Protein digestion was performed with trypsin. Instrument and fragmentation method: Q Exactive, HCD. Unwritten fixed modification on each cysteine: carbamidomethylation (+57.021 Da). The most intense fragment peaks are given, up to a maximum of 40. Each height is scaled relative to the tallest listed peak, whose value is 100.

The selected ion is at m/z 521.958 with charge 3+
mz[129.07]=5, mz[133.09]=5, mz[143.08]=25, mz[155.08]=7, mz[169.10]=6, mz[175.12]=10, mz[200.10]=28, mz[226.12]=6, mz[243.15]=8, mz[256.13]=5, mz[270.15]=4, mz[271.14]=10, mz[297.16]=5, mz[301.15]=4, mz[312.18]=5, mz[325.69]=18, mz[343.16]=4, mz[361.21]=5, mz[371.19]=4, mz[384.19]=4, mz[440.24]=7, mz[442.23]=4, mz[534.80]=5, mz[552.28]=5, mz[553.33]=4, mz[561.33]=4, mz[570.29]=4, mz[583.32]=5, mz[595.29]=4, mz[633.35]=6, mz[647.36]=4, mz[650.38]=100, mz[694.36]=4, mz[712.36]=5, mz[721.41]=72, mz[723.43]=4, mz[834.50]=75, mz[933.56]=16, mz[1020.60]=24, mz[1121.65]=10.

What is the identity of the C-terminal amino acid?
Arginine, symbol R.

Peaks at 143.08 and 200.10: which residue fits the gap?
Spacing 57.02 -> glycine (G), residue mass 57.02.

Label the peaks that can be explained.
175.12 -> y1 +R | 312.18 -> y2 +H | 440.24 -> y3 +Q | 650.38 -> y5 +PL | 325.69 -> y5^2+ | 721.41 -> y6 +A | 361.21 -> y6^2+ | 834.50 -> y7 +I | 933.56 -> y8 +V | 1020.60 -> y9 +S | 1121.65 -> y10 +T | 561.33 -> y10^2+ | 647.36 -> y12^2+ +AT | 143.08 -> b2 +AA | 200.10 -> b3 +G | 271.14 -> b4 +A | 633.35 -> y5-NH3 | 712.36 -> b9-H2O | 243.15 -> a4 | 129.07 -> int(AG) | 169.10 -> int(AP) | 301.15 -> int(GAAT)

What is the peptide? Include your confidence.
AAGAATTSVIAPLQHR (very strong)

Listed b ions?
b2, b3 and b4.